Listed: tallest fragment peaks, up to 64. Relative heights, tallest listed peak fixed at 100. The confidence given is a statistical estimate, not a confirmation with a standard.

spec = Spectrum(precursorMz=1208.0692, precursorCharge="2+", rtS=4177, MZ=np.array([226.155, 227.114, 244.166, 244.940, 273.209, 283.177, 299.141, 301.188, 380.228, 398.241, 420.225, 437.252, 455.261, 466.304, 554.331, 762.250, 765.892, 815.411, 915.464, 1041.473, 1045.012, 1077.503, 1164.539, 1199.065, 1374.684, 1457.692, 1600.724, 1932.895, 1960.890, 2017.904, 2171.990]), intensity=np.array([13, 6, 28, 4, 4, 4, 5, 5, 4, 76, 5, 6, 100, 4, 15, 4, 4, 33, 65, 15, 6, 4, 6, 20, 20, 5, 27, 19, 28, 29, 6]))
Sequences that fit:
  YYSGDGLERPLSFDC[Carbamidomethyl]TVGPGPK | 0.99
Modifications: carbamidomethylation on C15; Elemental formula: C107H159N27O35S; Precursor mass error: +1.1 ppm; Backbone bonds with an ion: 12 of 21; Order taken from the database: S3-D5, G6-E8, P10-L11, F13-D14, C15-T16, P21-K22
What each peak is:
ion	m/z
y5	455.261
y4	398.241
y17^2	915.464
y8	815.411
b18	2017.904
y2	244.166
b17	1960.890
b14	1600.724
y13	1374.684
precursor-H2O^2	1199.065
a17	1932.895
y6	554.331
b9	1041.473
y2-H2O	226.155
y20^2	1045.012
y11	1164.539
b20	2171.990
a2	299.141
y3	301.188
y10	1077.503
y14^2	765.892
y3-H2O	283.177
y4-H2O	380.228

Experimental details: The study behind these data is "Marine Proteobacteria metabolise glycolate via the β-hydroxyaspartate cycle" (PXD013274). This sample is of Paracoccus denitrificans PD1222 origin. The sample: strain: PD1222; material: cells; time: mid-exponential phase; extract: SDS lysate, tryptic peptides (SP3). Cleaved with trypsin. Which instrument? Q Exactive.